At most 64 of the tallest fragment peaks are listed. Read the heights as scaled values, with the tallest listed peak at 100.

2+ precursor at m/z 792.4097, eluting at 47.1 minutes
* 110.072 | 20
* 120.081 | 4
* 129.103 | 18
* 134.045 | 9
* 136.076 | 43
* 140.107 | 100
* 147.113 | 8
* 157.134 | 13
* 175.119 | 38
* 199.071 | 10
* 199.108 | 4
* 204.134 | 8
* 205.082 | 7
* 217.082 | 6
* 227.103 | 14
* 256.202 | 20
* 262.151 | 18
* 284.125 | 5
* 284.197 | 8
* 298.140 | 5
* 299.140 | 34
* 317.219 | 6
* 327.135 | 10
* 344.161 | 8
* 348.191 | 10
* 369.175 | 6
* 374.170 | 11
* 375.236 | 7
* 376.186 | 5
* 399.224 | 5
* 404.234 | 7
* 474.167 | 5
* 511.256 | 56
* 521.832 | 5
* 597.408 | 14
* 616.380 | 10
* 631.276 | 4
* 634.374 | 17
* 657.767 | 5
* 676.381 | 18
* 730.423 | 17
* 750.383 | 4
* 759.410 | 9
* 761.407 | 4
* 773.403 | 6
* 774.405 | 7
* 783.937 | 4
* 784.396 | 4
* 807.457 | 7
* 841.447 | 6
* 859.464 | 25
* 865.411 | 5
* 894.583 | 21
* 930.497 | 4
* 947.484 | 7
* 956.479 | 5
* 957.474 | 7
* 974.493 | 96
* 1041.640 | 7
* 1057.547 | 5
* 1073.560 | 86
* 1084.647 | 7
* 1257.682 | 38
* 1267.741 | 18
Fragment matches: y_1 +R (175.119), y_2 +S (262.151), y_3 +I (375.236), y_5 +GK[+56.0262] (616.380), y_6 +N (730.423), y_7 +E (859.464), y_8 +D (974.493), y_9 +V (1073.560), y_10 +K[+56.0262] (1257.682), b_2 +YY (327.135), b_3 +K[+56.0262] (511.256), y_7-H2O (841.447), y_8-H2O (956.479), y_8-NH3 (957.474), a_2 (299.140), K[+56.0262]V-CO internal (256.202), K[+56.0262]V internal (284.197), YK[+56.0262] internal (348.191), K[+56.0262]VD internal (399.224), imm Y (136.076)
Candidates:
1) YYK[+56.0262]VDENGK[+56.0262]ISR, 0.90
Modified residues: propionylation on K3 and propionylation on K9
Elemental formula: C71H110N18O23
Calculated mass: 1582.7991 Da
Precursor error: +3.6 ppm

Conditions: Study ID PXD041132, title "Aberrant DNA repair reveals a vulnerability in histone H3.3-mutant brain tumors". Organism(s): Homo sapiens. Digestion enzyme: trypsin. Instrument: Q Exactive HF, HCD.